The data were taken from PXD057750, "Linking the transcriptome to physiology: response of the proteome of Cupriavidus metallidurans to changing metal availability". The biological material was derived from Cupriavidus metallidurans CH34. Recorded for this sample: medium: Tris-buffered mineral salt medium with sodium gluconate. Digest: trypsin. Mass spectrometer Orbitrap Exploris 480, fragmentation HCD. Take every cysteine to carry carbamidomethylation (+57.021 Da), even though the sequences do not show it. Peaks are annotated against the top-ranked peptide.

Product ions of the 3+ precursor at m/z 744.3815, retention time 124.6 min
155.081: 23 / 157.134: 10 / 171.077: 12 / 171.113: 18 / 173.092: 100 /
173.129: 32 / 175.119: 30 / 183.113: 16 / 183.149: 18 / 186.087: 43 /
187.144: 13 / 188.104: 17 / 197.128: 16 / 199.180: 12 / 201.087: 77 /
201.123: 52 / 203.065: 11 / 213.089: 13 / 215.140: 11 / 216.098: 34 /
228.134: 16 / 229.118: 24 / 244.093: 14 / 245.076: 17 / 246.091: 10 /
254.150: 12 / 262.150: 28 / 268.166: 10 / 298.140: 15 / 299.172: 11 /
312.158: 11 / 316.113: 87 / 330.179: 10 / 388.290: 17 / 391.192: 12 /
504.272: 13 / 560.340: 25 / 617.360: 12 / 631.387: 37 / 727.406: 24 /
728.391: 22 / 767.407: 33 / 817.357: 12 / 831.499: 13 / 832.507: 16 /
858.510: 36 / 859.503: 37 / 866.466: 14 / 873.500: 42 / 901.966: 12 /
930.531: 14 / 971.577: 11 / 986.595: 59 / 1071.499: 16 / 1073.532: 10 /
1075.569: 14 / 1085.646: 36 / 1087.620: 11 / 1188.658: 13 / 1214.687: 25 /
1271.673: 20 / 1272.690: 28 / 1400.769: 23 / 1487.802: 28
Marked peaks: 388.29 y3 +LKK, 560.34 y5 +GN[Deamidated], 631.39 y6 +A, 873.50 y8 +EL, 986.60 y9 +L, 1085.65 y10 +V, 1214.69 y11 +E, 1400.77 y13 +DA, 1487.80 y14 +S, 901.97 y17^2 +DSL, 201.09 b2 +AE, 316.11 b3 +D, 173.09 a2, 244.09 internal AGN[Deamidated]
Leading candidate: AEDLDSLSDAEVLELAGN[Deamidated]LKK (0.98)
Formula: C95H159N23O38
Calculated monoisotopic mass: 2230.1216 Da
Share of listed intensity explained: 39%
Bonds covered: 12 of 20
Protein's organism: Cupriavidus metallidurans
Precursor neutral mass: 2230.123 Da
Stretches of unproven order: A1-E2, D5-L7, D9-A10, E14-L15, G17-N18, L19-K21